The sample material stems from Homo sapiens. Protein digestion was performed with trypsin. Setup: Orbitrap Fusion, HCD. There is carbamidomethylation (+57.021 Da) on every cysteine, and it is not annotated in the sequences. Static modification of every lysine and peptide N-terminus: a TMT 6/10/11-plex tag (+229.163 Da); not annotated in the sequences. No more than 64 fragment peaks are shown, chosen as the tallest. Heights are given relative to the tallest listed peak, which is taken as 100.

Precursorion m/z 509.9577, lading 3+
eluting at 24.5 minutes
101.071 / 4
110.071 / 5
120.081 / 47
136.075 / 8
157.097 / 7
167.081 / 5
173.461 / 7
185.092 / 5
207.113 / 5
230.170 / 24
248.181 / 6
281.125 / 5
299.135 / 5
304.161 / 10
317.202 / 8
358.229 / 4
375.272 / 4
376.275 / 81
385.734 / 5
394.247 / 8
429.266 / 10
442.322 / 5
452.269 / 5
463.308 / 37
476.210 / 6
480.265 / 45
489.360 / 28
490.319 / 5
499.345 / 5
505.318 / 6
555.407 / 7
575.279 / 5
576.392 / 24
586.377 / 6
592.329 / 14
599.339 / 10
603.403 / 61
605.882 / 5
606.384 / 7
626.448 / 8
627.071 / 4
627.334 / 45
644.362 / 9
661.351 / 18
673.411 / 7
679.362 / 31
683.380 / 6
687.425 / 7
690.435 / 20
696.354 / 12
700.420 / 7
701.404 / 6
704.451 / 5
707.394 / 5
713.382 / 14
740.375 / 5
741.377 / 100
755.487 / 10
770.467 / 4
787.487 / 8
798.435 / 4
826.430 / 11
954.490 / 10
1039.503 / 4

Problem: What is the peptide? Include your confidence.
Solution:
#1 SYFNPSNIK, 99%

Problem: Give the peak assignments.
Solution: b4 at 741.377 | y1 at 376.275 | y3 at 603.403 | imm(F) at 120.081 | b2 at 480.265 | b3 at 627.334 | y2 at 489.360 | tag ion at 230.170 | y4 at 690.435 | a4 at 713.382 | a3 at 599.339 | imm(Y) at 136.075 | y5 at 787.487 | b1 at 317.202 | y5(2+) at 394.247 | y4-17 at 673.411 | int(PS-28) at 157.097 | y3-17 at 586.377 | a2 at 452.269 | int(NPS-18) at 281.125 | int(PS) at 185.092 | int(NPS) at 299.135 | y5-17(2+) at 385.734 | int(PS-18) at 167.081 | b7 at 1039.503 | y5-17 at 770.467

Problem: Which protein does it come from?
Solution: 1-phosphatidylinositol 4,5-bisphosphate phosphodiesterase zeta-1 (PLCZ1, Q86YW0), residues 469 to 477.

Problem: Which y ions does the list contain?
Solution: y1, y2, y3, y4 and y5.

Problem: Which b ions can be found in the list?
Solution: b1, b2, b3, b4 and b7.

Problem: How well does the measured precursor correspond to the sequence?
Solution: The error is +0.9 ppm relative to the theoretical m/z of 509.9572.